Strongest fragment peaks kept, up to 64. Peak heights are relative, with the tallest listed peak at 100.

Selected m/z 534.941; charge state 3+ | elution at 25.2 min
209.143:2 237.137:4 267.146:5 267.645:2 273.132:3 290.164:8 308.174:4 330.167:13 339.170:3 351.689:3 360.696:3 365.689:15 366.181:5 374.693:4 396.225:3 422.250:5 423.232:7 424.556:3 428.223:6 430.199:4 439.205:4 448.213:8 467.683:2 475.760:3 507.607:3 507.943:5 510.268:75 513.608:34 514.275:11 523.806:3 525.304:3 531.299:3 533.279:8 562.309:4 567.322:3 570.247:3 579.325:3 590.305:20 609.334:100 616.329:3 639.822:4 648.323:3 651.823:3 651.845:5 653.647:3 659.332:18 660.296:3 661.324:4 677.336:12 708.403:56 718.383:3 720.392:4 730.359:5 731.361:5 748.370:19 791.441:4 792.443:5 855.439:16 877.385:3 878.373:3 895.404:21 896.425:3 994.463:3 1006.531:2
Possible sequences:
  HVAPQGSAM(ox)VVSTFR: 99%
Mods: oxidation on M9
Monoisotopic mass: 1601.7984 Da
Bond coverage: 10 of 14
Organism: Bos taurus
Cleavage: one end was not made by the enzyme
Peak assignments: 209.14: a2, 237.14: b2, 267.15: b5²⁺, 290.16: b3-H2O, 308.17: b3, 330.17: b7-H2O²⁺, 339.17: b7²⁺, 365.69: b8-H2O²⁺, 366.18: b8-NH3²⁺, 374.69: b8²⁺, 396.23: y7-CH4SO²⁺, 423.23: y3, 428.22: y7²⁺, 439.21: b9-H2O²⁺, 448.21: b9²⁺, 510.27: y4, 513.61: prec-CH4SO³⁺, 533.28: b5, 562.31: a6, 590.31: b6, 609.33: y5, 639.82: y12-NH3²⁺, 648.32: y12²⁺, 659.33: b7-H2O, 677.34: b7, 708.40: y6, 730.36: b8-H2O, 731.36: b8-NH3, 748.37: b8, 791.44: y7-CH4SO, 855.44: y7, 877.39: b9-H2O, 878.37: b9-NH3, 895.40: b9, 994.46: b10, 1006.53: y10-CH4SO

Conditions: Sample species: Bos taurus. The study examines the gut microbiome of a herd of rewilded cattle foraging on forest plants, grasses and seaweeds, using metagenomics, metaproteomics and plant DNA sequencing. Faecal samples from one collection period were analysed by metaproteomics to see which forages are digested and how microbial functions look. Proteins were digested with trypsin. Note that the instrument was timsTOF Pro.